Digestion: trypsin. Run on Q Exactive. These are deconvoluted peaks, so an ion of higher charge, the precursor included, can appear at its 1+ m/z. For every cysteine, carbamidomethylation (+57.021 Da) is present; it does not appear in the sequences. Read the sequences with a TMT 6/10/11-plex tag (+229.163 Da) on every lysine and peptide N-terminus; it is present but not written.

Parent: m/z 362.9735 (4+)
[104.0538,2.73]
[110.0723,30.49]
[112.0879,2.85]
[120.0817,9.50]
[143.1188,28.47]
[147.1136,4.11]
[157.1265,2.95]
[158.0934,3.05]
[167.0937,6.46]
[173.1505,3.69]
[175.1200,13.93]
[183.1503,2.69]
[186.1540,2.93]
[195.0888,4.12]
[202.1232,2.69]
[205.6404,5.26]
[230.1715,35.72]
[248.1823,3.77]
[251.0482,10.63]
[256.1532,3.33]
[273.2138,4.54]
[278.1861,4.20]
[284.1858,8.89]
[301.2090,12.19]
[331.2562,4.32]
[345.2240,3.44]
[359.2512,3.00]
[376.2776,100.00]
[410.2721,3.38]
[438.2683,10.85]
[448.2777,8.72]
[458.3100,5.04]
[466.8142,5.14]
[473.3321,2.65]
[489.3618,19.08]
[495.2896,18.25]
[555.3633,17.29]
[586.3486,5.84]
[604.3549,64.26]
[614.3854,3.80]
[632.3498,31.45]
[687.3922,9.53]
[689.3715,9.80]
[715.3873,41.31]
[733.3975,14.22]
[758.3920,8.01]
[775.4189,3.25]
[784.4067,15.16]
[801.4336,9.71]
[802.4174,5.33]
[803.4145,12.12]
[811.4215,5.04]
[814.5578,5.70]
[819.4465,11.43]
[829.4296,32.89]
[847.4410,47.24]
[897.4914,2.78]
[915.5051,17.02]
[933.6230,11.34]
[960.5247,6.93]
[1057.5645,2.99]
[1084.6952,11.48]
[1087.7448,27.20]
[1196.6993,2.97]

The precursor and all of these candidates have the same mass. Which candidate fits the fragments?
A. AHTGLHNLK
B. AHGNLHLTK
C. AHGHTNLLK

Answer: C
Series b and y, matched ions: 5 for A, 4 for B and 9 for C.

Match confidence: 99%
Annotated peaks:
* 376.28 = y1
* 604.35 = a4
* 847.44 = b6
* 715.39 = b5-H2O
* 230.17 = intact tag
* 829.43 = b6-H2O
* 632.35 = b4
* 110.07 = immonium H
* 489.36 = y2
* 495.29 = b3
* 733.40 = b5
* 301.21 = b1
* 819.45 = a6
* 438.27 = b2
* 960.52 = b7
* 167.09 = int(HG-CO)
* 273.21 = a1
* 195.09 = int(HG)
* 410.27 = a2
* 359.25 = y1-NH3